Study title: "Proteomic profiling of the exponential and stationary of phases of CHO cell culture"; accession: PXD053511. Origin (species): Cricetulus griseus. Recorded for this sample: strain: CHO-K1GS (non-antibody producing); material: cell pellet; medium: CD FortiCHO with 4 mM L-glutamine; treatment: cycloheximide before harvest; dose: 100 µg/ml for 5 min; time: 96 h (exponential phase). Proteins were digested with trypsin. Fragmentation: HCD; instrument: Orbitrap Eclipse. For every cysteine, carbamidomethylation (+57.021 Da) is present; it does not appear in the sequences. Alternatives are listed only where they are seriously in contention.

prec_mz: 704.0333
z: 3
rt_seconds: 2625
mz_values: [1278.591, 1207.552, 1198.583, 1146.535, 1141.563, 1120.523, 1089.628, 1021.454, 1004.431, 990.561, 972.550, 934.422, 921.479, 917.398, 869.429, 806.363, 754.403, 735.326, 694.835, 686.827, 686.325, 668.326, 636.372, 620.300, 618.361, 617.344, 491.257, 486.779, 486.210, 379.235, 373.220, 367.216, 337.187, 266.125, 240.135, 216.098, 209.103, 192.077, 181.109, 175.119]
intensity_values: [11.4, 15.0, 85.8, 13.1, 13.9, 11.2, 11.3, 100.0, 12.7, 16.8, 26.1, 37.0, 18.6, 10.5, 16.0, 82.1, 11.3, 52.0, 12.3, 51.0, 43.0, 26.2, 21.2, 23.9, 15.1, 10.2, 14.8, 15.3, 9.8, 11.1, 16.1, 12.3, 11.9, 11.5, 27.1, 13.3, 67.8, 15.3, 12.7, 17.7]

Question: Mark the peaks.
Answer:
175.119 → y1
491.257 → y4
620.300 → y5
735.326 → y6
806.363 → y7
934.422 → y8
1021.454 → y9
1120.523 → y10
1207.552 → y11
1278.591 → y12
636.372 → b6
367.216 → b7(2+)
990.561 → b10
1089.628 → b11
917.398 → y8-NH3
1004.431 → y9-NH3
240.135 → b2-H2O
337.187 → b3-H2O
618.361 → b6-H2O
972.550 → b10-H2O
486.779 → b10-H2O(2+)
216.098 → int(SQ)
379.235 → int(PAPL)

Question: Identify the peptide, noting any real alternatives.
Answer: EKPAPLPVASVSQADENTTR (0.99)

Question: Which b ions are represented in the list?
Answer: b6, b7, b10 and b11.

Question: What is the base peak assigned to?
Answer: That peak, m/z 1021.454, is y9: the last 9 residues (SQADENTTR), charge 1+.

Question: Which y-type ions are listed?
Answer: y1, y4, y5, y6, y7, y8, y9, y10, y11 and y12.

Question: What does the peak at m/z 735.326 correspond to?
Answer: The annotation at m/z 735.326 is y6, which stands for the last 6 residues (DENTTR), charge 1+.